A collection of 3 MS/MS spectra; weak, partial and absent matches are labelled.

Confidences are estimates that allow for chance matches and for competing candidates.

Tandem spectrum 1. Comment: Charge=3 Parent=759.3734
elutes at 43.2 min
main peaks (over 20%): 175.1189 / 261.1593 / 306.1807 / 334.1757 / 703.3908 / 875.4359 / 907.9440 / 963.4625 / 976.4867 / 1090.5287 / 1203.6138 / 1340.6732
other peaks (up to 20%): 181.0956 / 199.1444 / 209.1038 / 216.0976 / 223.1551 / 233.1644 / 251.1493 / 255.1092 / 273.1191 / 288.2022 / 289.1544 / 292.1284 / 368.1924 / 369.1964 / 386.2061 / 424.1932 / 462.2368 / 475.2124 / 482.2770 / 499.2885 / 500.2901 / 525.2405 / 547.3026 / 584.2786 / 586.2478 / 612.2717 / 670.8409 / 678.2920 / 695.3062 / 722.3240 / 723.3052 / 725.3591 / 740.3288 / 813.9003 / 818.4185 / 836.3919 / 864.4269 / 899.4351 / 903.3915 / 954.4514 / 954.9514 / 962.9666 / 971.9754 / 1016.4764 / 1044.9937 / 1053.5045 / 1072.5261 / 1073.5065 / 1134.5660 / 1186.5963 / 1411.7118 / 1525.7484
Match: [Carbamidomethyl]-IYQSTTNAHINTGDGVGMAIR
Estimated probability: 0.80
Matched peaks: {"y1": 175.1189, "internal-AH": 209.1038, "internal-QS": 216.0976, "internal-HI-CO": 223.1551, "internal-HI": 251.1493, "internal-NTG-H2O": 255.1092, "internal-NTG": 273.1191, "y2": 288.2022, "internal-YQ": 292.1284, "a2": 306.1807, "b2": 334.1757, "internal-INTG": 386.2061, "internal-TNAH": 424.1932, "b3": 462.2368, "y5": 547.3026, "y13++": 670.8409, "y7": 703.3908, "y16++": 813.9003, "y8": 818.4185, "y17++": 864.4269, "y9": 875.4359, "y18-NH3++": 899.4351, "y18++": 907.9440, "y19-H2O++": 962.9666, "y19-NH3++": 963.4625, "y19++": 971.9754, "y10": 976.4867, "y20-NH3++": 1044.9937, "y20++": 1053.5045, "y11-H2O": 1072.5261, "b9": 1073.5065, "y11": 1090.5287, "y12": 1203.6138, "y13": 1340.6732, "y14": 1411.7118, "y15": 1525.7484}

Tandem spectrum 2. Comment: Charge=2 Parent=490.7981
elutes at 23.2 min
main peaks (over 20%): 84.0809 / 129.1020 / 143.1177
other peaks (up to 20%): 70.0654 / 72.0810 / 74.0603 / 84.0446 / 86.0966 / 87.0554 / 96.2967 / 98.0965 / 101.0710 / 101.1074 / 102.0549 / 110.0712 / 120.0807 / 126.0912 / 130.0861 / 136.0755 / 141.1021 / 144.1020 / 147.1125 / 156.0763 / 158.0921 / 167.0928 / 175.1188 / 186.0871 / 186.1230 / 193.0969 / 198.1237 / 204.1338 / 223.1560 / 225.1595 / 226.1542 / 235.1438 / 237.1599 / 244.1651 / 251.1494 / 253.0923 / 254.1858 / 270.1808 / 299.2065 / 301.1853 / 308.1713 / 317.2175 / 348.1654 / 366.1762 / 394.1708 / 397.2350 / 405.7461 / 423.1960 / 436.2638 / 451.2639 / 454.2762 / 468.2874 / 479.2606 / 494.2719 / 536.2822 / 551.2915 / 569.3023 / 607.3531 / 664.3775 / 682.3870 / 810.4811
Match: [Carbamidomethyl]-LKLDHLGK
Estimated probability: 0.90
Matched peaks: {"Imm-K-NH3": 84.0809, "Imm-L/I": 86.0966, "Imm-K": 101.1074, "Imm-H": 110.0712, "y1-H2O": 129.1020, "y1-NH3": 130.0861, "a1": 143.1177, "y1": 147.1125, "y2-H2O": 186.1230, "y2": 204.1338, "internal-HL-CO": 223.1560, "internal-HL": 251.1494, "internal-DH": 253.0923, "b2": 299.2065, "internal-HLG": 308.1713, "y3": 317.2175, "internal-LDH": 366.1762, "y7-NH3++": 397.2350, "y7++": 405.7461, "internal-DHLG": 423.1960, "y4-H2O": 436.2638, "y4": 454.2762, "internal-LDHL": 479.2606, "internal-KLDH": 494.2719, "y5-H2O": 551.2915, "y5": 569.3023, "b5": 664.3775, "y6": 682.3870, "y7": 810.4811}

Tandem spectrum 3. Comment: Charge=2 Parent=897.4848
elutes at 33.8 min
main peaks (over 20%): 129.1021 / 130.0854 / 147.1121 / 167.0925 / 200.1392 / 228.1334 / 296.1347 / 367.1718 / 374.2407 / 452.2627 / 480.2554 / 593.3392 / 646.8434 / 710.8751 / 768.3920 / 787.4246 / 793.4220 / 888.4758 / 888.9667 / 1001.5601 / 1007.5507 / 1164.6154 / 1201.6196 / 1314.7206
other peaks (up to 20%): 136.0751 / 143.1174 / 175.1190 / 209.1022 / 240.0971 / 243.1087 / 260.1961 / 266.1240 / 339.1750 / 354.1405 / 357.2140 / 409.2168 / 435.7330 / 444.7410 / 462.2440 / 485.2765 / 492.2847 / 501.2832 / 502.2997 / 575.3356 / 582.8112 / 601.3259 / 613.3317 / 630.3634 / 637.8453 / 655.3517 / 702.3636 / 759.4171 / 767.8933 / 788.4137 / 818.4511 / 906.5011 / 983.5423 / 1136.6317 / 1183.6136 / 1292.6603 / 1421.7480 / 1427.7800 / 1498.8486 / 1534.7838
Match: TGHALLH[Carbamidomethyl]TLYQQNLK
Estimated probability: 0.90
Matched peaks: {"y1-H2O": 129.1021, "y1-NH3": 130.0854, "Imm-Y": 136.0751, "y1": 147.1121, "internal-NL-CO": 200.1392, "internal-HA": 209.1022, "internal-NL": 228.1334, "internal-QN": 243.1087, "y2": 260.1961, "internal-GHA": 266.1240, "b3": 296.1347, "y3-NH3": 357.2140, "b4": 367.1718, "y3": 374.2407, "b8-H2O++": 435.7330, "b8++": 444.7410, "a5": 452.2627, "b5-H2O": 462.2440, "b5": 480.2554, "y4-NH3": 485.2765, "b9++": 501.2832, "y4": 502.2997, "b6-H2O": 575.3356, "b10++": 582.8112, "b6": 593.3392, "y9++": 601.3259, "y5-NH3": 613.3317, "y5": 630.3634, "b11-H2O++": 637.8453, "b11++": 646.8434, "b12-NH3++": 702.3636, "b12++": 710.8751, "b13++": 767.8933, "b13++ iso1": 768.3920, "b7": 787.4246, "y6": 793.4220, "y13++": 818.4511, "b8": 888.4758, "p-NH3++": 888.9667, "y7": 906.5011, "b9-H2O": 983.5423, "b9": 1001.5601, "y8": 1007.5507, "b10": 1164.6154, "y9-H2O": 1183.6136, "y9": 1201.6196, "b11": 1292.6603, "y10": 1314.7206, "y11": 1427.7800, "y12": 1498.8486, "b13": 1534.7838}

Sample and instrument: The biological material was derived from Escherichia coli. Peptides were produced with trypsin as the protease. Setup: Q Exactive, HCD.